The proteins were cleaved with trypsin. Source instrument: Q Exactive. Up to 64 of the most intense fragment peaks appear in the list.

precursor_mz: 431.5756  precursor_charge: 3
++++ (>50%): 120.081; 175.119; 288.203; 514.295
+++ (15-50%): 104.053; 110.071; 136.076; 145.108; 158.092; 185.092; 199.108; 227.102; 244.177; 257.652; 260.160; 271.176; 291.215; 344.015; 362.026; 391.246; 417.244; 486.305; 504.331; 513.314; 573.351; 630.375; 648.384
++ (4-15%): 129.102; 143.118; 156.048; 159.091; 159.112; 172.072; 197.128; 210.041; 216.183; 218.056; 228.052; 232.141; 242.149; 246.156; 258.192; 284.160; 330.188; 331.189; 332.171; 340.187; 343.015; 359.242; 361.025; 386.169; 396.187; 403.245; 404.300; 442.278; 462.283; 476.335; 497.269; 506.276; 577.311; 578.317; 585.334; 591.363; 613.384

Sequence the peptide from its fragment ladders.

Taking the precursor at m/z 431.5756 with its charge of 3+, we get a neutral mass of 1291.705 Da.

In the y series, reading runs from the C-terminus and begins at water plus a proton (19.018):
y1 175.119: +156.101 = R
y2 288.203: +113.084 = L/I
y3 417.244: +129.041 = E
y4 514.295: +97.051 = P
How far from the last y ion to MH+? 778.42 = a gap that this step does not resolve

b ladder, read from the N-terminal end, beginning with a proton (1.007):
b1 244.177: +243.170 = V with the terminal +144.10
b2 391.246: +147.069 = F
b3 504.331: +113.085 = L/I
b4 591.363: +87.032 = S
b5 648.384: +57.021 = G

b 648.384 plus y 514.295 differs from the neutral mass plus two protons by 131.04 = M

Peptide matched to the spectrum: [iTRAQ4plex]-VFLSGMPELR, computed mass 1291.708 Da. These steps cannot tell L from I.

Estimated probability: 0.99
What each peak is:
m/z 175.119: y1
m/z 288.203: y2
m/z 417.244: y3
m/z 514.295: y4
m/z 257.652: y4^2
m/z 244.177: b1
m/z 391.246: b2
m/z 504.331: b3
m/z 591.363: b4
m/z 648.384: b5
m/z 158.092: y1-NH3
m/z 271.176: y2-NH3
m/z 497.269: y4-NH3
m/z 573.351: b4-H2O
m/z 630.375: b5-H2O
m/z 216.183: a1
m/z 476.335: a3
m/z 199.108: int. PE-CO
m/z 227.102: int. PE
m/z 340.187: int. PEL
m/z 104.053: immonium M
m/z 120.081: immonium F
m/z 145.108: cleaved tag